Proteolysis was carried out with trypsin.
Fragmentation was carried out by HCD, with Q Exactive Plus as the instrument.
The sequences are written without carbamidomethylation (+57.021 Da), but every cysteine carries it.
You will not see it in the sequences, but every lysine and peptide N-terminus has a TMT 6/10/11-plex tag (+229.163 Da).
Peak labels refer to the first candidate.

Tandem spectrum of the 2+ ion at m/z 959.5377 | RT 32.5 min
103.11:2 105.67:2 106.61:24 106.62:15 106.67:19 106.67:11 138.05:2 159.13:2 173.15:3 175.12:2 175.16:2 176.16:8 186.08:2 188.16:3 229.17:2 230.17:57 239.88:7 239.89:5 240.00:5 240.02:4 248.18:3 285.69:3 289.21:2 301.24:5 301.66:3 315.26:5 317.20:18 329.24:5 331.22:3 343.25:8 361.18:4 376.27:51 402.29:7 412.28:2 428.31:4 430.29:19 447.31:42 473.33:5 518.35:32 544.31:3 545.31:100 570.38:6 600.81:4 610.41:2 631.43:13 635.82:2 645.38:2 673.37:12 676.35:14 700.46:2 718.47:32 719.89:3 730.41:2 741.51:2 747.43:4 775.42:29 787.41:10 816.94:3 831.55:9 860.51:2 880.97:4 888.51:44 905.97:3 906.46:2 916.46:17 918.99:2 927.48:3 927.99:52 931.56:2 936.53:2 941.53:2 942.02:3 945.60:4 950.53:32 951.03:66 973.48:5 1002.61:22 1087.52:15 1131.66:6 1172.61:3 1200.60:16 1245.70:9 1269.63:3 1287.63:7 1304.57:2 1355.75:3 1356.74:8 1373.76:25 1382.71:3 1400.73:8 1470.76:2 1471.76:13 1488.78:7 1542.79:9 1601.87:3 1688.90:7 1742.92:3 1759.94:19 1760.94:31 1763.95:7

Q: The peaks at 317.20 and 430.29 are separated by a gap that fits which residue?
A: The gap equals 113.09 and corresponds to leucine or isoleucine (L/I), which has a residue mass of 113.08.

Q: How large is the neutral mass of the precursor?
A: Taking the proton mass 1.00728 off the m/z and then multiplying by 2 gives 1917.061 Da.

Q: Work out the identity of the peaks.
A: tag ion at 230.17; a1 at 289.21; b1 at 317.20; y1 at 376.27; a2 at 402.29; b2-H2O at 412.28; b2 at 430.29; y2 at 447.31; y3 at 518.35; b3 at 545.31; y4 at 631.43; a4 at 645.38; b4 at 673.37; y5-H2O at 700.46; y5 at 718.47; b5 at 787.41; y6 at 831.55; b6 at 916.46; y7 at 945.60; parent-H2O++ at 950.53; parent-NH3++ at 951.03; b7 at 973.48; y8 at 1002.61; b8 at 1087.52; y9 at 1131.66; a9 at 1172.61; b9 at 1200.60; y10 at 1245.70; b10-H2O at 1269.63; b10 at 1287.63; y11-H2O at 1355.75; y11-NH3 at 1356.74; y11 at 1373.76; b11-H2O at 1382.71; b11 at 1400.73; y12-H2O at 1470.76; b12 at 1471.76; y12 at 1488.78; b13 at 1542.79; y13 at 1601.87

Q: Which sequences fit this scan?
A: SLDQNEGNISLAAK
Match confidence: almost certain

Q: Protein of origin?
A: PEP-CTERM-box response regulator transcription factor (prsR, A0A6P1ZAB5), residues 424 to 437.